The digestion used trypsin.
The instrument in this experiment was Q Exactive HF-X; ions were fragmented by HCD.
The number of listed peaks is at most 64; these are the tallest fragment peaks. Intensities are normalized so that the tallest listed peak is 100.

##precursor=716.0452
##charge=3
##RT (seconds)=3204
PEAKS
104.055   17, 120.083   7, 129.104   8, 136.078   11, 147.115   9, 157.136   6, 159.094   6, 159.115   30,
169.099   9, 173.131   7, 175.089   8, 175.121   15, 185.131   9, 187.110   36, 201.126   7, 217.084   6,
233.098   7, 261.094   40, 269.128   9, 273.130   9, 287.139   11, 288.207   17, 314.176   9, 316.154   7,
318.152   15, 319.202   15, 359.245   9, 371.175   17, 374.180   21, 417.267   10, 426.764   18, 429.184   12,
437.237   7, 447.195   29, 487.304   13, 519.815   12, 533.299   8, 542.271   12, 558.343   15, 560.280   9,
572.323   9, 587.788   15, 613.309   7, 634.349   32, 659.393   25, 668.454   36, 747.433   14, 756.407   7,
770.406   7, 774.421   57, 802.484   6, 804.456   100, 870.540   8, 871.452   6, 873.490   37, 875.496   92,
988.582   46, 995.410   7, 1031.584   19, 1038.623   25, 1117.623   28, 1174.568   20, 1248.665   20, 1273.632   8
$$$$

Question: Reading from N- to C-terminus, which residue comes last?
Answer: It is arginine (R).

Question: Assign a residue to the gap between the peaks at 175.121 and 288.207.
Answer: A gap of 113.086 fits leucine or isoleucine (L/I), residue mass 113.084.

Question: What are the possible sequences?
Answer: WIHYGLTSTDVVDTAQALR, 0.99

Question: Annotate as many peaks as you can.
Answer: y1 +R = 175.121 | y2 +L = 288.207 | y3 +A = 359.245 | y4 +Q = 487.304 | y5 +A = 558.343 | y6 +T = 659.393 | y7 +D = 774.421 | y8 +V = 873.490 | b3 +WIH = 437.237 | b6 +YGL = 770.406 | b7 +T = 871.452 | b10 +STD = 1174.568 | b10(2+) = 587.788 | b11 +V = 1273.632 | y7-18 = 756.407 | DVV internal = 314.176 | TDV internal = 316.154 | immonium Y = 136.078 | immonium W = 159.094

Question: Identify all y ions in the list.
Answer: y1, y2, y3, y4, y5, y6, y7 and y8.

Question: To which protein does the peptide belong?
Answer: Adenylosuccinate lyase (purB, A0AB35FYQ4, Leuconostoc gelidum), residues 87 to 105 (not unique: other genes encoding it, 1).